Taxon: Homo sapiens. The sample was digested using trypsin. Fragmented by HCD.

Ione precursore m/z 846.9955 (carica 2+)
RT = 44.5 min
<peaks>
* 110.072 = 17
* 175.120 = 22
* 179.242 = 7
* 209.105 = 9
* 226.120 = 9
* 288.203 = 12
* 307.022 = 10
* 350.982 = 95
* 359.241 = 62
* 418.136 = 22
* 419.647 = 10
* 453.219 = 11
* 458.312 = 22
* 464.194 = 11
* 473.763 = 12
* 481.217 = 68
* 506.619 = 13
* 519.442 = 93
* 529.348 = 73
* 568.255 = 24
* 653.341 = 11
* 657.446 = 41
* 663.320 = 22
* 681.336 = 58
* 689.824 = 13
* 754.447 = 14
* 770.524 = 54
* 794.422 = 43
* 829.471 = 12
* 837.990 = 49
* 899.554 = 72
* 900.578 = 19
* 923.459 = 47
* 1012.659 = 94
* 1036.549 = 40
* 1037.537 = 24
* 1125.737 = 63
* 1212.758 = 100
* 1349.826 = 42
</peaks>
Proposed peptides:
1) GQSAHSLLEIKAVALR, probability 99%
Formula: C74H129N23O22
Precursor error: +4.8 ppm
Protein: Fibroblast growth factor 19 (FGF19, O95750)
Taxon: Homo sapiens
Measured neutral mass: 1691.976 Da
Residues whose order the peaks leave open: G1-Q2, S3-A4
Annotated peaks: 175.120 -> y1, 288.203 -> y2, 359.241 -> y3, 458.312 -> y4, 529.348 -> y5, 657.446 -> y6, 770.524 -> y7, 899.554 -> y8, 1012.659 -> y9, 1125.737 -> y10, 1212.758 -> y11, 1349.826 -> y12, 754.447 -> y14(2+), 481.217 -> b5, 568.255 -> b6, 681.336 -> b7, 794.422 -> b8, 923.459 -> b9, 1036.549 -> b10, 464.194 -> b5-NH3, 663.320 -> b7-H2O, 453.219 -> b9-H2O(2+), 653.341 -> a7, 837.990 -> prec-H2O(2+), 209.105 -> int(AH), 110.072 -> imm(H)